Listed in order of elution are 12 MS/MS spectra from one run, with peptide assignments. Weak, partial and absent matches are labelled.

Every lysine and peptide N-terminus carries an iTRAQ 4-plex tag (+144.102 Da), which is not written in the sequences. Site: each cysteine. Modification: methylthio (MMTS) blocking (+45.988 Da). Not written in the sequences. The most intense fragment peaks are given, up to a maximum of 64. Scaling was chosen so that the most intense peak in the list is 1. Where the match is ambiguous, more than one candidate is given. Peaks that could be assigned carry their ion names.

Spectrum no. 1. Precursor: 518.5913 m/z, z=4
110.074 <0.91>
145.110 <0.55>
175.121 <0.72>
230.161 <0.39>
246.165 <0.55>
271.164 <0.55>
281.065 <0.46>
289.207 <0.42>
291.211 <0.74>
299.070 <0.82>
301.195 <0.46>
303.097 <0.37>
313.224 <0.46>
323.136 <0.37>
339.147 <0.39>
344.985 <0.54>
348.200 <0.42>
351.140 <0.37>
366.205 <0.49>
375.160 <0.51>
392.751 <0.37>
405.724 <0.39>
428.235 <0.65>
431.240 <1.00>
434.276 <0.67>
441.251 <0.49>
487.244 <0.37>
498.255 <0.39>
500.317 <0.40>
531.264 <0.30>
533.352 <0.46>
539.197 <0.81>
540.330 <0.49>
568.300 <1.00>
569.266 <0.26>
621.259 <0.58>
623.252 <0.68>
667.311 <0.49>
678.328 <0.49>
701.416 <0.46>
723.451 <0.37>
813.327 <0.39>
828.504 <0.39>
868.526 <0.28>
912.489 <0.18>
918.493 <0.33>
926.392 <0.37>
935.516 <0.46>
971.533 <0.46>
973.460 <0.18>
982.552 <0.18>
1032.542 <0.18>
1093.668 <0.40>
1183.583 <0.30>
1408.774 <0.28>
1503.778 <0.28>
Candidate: unassigned

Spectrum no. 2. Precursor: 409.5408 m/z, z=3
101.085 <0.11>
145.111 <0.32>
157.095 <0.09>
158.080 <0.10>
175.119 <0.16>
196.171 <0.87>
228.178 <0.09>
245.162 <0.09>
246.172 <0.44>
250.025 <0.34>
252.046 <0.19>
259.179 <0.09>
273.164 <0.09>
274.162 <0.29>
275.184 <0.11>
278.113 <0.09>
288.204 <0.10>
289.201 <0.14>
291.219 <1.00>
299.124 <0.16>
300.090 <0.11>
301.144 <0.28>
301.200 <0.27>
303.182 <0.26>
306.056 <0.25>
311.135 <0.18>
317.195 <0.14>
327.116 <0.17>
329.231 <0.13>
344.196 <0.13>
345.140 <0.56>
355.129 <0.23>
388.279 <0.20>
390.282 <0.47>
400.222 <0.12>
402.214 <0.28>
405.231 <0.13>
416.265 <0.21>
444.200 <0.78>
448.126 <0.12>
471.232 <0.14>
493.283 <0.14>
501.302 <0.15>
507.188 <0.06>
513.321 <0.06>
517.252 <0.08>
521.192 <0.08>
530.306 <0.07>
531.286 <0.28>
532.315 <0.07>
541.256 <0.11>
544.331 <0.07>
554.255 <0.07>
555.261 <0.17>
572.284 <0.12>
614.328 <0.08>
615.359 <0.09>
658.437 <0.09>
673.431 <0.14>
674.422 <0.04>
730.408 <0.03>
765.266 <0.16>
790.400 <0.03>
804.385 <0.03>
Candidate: no peptide assigned

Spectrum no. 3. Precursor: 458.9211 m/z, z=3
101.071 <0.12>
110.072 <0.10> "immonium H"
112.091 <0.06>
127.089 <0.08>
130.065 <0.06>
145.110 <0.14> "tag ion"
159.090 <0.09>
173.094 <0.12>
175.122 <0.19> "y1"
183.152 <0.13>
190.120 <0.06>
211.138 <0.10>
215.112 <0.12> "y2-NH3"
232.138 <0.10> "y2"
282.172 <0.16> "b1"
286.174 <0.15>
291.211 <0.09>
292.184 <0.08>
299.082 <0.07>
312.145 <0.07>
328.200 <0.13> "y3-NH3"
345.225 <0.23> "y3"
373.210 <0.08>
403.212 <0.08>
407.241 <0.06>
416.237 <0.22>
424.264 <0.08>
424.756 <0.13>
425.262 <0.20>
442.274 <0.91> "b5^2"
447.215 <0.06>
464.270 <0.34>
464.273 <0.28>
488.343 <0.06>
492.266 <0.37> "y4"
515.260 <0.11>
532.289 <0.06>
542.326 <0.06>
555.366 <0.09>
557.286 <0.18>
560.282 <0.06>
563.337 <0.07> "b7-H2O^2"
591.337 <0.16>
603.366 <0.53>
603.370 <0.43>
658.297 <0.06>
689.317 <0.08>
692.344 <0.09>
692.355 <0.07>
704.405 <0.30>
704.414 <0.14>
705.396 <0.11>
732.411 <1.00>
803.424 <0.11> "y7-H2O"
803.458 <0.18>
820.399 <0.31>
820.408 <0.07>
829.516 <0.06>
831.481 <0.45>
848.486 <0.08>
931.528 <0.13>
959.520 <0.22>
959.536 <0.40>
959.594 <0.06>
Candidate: HKDTLM[Oxidation]IGR
Chance of being right: 0.35

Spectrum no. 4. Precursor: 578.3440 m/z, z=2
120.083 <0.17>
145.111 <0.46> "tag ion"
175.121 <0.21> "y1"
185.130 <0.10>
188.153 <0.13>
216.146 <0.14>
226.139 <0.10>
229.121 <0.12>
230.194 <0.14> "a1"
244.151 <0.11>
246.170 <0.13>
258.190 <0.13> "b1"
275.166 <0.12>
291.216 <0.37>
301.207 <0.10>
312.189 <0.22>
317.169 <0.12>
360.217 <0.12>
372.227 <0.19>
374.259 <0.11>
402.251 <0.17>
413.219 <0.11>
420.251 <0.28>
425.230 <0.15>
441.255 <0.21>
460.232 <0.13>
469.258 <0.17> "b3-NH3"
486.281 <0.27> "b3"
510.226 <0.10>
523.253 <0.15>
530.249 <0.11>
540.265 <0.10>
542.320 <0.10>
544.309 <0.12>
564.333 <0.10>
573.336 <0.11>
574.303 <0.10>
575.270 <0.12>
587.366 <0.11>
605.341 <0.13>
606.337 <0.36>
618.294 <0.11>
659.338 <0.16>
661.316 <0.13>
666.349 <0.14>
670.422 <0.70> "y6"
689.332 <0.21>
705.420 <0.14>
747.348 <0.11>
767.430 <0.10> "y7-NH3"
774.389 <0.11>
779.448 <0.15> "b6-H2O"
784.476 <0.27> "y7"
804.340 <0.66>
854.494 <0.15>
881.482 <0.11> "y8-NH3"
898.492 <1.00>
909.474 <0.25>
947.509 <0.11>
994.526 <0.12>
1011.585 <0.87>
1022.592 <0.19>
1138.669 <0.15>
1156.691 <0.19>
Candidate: INNPTILAR
Chance of being right: 0.45

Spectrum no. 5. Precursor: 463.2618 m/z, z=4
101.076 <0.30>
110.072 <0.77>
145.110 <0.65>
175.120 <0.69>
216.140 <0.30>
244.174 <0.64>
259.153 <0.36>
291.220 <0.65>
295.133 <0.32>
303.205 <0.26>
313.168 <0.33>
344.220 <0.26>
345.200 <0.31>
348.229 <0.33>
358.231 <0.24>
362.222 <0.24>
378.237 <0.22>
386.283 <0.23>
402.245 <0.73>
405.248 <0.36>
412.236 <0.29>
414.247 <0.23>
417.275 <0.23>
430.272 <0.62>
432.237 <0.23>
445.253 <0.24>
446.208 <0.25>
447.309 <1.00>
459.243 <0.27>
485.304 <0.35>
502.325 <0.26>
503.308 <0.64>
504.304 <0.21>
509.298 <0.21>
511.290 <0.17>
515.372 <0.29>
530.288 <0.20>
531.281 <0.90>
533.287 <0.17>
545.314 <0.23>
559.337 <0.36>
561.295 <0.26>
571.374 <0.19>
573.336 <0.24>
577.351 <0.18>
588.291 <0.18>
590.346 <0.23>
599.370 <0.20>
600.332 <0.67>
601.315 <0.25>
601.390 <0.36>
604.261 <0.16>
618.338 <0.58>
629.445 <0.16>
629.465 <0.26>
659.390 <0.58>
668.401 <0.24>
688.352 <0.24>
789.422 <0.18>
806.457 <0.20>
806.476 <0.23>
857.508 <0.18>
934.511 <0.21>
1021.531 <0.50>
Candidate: none found

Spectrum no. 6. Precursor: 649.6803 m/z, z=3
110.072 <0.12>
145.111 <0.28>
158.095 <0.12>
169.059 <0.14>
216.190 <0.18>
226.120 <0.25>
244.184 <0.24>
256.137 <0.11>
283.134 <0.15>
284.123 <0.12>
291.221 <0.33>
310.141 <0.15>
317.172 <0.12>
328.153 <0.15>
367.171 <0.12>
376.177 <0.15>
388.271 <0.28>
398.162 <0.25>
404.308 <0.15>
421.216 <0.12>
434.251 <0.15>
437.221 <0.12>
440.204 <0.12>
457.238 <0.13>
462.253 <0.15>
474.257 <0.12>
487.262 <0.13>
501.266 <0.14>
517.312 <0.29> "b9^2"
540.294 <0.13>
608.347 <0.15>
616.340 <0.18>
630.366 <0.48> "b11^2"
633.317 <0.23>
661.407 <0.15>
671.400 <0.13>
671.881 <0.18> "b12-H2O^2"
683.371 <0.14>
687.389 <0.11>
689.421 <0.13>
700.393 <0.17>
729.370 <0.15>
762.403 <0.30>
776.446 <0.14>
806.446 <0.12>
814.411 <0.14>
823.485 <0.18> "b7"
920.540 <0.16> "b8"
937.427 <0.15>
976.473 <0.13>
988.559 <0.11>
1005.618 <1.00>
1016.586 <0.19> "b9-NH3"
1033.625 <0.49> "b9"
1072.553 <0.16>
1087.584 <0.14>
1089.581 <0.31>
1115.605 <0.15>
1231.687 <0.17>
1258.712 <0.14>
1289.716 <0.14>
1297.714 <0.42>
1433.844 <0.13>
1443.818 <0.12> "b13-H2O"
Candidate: VTPPRGAPLPETTPQGNA
Chance of being right: 0.55

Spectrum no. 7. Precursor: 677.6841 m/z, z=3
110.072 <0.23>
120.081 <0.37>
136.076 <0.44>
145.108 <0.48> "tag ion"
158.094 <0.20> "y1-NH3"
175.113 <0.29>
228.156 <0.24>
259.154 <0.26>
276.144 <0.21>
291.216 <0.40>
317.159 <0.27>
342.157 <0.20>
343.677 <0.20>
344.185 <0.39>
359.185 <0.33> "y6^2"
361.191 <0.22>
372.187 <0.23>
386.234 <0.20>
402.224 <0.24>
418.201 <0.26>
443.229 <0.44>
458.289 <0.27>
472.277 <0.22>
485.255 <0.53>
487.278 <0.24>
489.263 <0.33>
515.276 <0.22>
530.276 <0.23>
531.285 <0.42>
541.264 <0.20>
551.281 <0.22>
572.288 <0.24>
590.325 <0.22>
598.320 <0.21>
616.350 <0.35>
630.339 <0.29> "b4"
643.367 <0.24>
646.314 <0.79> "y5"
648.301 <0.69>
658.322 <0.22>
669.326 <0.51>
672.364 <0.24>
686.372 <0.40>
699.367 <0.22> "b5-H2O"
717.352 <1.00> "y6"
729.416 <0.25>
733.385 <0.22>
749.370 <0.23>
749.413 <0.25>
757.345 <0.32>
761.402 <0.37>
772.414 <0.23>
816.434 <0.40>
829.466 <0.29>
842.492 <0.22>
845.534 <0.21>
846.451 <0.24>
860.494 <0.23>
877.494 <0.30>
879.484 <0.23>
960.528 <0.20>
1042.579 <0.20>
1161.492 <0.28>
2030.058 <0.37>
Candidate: DWLASGGWLLAARAEDR
Chance of being right: 0.25
Also possible: NDLARHYIQSVRDSGR, probability 0.05

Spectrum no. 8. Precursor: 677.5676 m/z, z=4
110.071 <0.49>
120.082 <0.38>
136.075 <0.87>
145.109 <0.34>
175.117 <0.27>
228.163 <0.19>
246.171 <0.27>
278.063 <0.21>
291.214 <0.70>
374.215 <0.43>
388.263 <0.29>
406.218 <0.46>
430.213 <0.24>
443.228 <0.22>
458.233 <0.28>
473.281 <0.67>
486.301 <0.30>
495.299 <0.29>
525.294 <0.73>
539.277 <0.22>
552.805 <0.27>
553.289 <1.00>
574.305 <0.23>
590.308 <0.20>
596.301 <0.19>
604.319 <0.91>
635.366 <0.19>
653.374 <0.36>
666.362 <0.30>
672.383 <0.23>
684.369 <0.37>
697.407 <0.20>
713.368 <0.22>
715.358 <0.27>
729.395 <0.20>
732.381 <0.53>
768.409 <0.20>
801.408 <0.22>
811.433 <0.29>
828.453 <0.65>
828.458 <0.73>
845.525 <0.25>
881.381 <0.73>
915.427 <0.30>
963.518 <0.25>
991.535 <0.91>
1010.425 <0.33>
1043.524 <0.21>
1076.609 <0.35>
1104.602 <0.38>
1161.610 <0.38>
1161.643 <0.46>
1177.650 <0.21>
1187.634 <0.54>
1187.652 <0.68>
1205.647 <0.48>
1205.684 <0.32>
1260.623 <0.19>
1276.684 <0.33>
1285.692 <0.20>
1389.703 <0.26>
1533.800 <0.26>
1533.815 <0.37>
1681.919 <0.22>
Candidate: not identified
Part of the spectrum fits: LIDRADYLTVNDYECQMVQAR, charge 4, m/z 677.32; its peaks: 374.215 = y3, 473.281 = y4, 486.301 = b3, 732.381 = y6, 881.381 = y7, 991.535 = b7, 1010.425 = y8, 1533.800 = b12

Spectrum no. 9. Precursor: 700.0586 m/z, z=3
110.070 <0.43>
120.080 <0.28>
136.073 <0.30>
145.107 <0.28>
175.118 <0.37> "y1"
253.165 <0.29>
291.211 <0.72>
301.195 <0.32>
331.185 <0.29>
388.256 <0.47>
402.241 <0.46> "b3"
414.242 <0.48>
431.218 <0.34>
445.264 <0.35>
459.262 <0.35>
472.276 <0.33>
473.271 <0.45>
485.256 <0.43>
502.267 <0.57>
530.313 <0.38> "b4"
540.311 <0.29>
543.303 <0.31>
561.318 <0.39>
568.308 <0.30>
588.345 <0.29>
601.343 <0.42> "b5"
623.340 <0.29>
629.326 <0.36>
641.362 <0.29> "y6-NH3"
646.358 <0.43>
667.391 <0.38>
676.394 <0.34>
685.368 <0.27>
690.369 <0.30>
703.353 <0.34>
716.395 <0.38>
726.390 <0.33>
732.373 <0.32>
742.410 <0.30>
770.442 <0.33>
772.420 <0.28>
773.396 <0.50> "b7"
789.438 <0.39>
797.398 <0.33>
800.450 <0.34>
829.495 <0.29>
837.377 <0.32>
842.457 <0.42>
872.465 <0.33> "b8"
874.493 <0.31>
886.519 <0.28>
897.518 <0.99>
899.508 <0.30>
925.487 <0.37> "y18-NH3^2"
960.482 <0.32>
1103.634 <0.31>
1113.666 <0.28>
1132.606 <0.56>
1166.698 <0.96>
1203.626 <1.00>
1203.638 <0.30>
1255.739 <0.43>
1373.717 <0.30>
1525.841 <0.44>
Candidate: SVAQAGDVQALQQDLAALR
Chance of being right: 0.45

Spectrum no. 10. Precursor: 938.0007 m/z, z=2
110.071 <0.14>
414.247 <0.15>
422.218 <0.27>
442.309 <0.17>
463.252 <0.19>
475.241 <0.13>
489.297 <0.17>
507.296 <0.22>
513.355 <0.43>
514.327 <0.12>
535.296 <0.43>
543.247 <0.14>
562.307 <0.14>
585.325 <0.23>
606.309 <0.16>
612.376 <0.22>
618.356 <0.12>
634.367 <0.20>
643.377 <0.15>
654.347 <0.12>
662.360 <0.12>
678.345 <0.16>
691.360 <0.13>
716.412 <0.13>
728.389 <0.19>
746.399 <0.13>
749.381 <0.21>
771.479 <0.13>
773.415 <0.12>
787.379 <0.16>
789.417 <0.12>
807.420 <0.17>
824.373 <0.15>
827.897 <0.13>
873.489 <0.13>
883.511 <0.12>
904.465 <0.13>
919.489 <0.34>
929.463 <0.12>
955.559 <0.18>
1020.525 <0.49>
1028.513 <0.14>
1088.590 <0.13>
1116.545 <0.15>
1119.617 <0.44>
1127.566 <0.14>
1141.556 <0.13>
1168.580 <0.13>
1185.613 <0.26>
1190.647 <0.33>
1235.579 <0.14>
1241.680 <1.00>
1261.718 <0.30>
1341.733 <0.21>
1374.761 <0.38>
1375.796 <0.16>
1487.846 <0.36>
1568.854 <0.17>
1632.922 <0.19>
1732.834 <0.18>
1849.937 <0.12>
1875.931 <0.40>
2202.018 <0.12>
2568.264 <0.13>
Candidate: none found

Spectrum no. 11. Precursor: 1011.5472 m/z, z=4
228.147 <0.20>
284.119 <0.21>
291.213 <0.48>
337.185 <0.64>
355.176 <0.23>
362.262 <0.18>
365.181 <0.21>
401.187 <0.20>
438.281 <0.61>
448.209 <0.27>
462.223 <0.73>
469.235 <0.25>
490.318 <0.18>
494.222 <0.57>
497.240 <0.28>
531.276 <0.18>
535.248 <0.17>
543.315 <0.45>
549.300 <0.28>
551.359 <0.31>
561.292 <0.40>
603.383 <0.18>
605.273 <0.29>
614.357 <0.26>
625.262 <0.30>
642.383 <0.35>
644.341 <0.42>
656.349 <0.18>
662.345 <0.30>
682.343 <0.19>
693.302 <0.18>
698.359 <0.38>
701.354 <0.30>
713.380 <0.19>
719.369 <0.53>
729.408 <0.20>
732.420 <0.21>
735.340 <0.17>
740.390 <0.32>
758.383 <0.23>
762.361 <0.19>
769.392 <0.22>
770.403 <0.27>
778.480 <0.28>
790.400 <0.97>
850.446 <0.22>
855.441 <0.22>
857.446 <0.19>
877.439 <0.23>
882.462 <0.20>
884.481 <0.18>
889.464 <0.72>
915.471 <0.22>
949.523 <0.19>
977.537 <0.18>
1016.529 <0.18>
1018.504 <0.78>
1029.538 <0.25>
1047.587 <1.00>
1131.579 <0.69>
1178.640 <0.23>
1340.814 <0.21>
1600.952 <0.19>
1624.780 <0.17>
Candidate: no confident match

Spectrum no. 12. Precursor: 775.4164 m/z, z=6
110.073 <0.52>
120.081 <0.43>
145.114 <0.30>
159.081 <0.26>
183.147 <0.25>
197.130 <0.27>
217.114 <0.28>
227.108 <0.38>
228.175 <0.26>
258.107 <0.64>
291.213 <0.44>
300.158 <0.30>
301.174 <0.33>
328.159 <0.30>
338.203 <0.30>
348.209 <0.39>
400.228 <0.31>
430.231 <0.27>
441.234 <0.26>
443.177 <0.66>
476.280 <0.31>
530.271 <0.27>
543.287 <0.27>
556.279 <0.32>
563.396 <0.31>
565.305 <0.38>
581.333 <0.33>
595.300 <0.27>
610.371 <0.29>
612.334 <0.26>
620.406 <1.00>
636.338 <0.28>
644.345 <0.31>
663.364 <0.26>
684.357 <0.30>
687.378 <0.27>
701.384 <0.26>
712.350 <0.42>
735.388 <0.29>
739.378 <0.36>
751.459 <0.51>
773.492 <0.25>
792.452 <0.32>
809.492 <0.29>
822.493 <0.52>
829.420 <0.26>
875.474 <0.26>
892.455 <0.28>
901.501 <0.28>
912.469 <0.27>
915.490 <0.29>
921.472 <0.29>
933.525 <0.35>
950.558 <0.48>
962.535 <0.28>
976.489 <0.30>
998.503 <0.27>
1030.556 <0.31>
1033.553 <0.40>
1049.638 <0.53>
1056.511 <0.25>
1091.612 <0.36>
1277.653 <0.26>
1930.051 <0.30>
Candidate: no reliable match

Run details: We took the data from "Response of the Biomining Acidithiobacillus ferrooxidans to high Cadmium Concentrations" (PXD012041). Organism(s): Acidithiobacillus ferrooxidans ATCC 53993. Sample details: strain: ATCC 53993; material: cells; itraq mix: control (114), adapted to 100 mM CdSO4 (115), 60 min shock in 75 mM CdSO4 (116). Proteins were digested with trypsin. Measurements were performed with TripleTOF 5600 as the instrument.